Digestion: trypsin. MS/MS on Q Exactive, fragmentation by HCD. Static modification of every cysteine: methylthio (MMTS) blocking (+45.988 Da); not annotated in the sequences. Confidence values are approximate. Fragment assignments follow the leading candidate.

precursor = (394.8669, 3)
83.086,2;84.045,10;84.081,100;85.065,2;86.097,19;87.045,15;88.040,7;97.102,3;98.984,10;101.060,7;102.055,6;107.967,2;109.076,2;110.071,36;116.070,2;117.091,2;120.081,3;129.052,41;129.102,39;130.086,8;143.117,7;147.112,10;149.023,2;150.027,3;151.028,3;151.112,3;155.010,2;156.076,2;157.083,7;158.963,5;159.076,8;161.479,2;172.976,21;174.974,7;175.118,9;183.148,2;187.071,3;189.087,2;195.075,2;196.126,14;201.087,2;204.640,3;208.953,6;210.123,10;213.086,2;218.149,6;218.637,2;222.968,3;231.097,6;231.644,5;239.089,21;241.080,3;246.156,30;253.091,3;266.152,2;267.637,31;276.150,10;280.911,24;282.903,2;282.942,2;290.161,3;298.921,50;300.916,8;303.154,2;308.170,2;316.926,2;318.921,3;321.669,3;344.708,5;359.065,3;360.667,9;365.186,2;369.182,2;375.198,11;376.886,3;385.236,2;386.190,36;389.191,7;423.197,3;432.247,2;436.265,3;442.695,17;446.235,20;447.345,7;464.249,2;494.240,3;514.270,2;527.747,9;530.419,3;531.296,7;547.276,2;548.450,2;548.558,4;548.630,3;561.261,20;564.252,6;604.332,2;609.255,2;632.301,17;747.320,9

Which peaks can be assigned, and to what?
{"y1": 175.118, "y2": 246.156, "y3": 375.198, "y4": 446.235, "y5": 561.261, "y6": 632.301, "y7": 747.320, "y8++": 442.695, "y10++": 527.747, "b4": 436.265, "b4++": 218.637, "b5++": 276.150, "b7++": 369.182, "b4-NH3++": 210.123, "b5-NH3++": 267.637, "b6-NH3++": 303.154, "b7-NH3++": 360.667, "parent-NH3+++": 389.191, "int. GIH": 308.170, "int. GIHD": 423.197, "immonium E-H2O": 84.045, "immonium K-NH3": 84.081, "immonium L/I": 86.097, "immonium D": 88.040, "immonium E": 102.055, "immonium H": 110.071}

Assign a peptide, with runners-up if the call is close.
KGIHDADAEAR
Certainty: 0.99
Other contenders: none found

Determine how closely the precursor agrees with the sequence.
The error is 0.0 ppm relative to the theoretical m/z of 394.8669.

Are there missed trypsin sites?
1 found, after K1.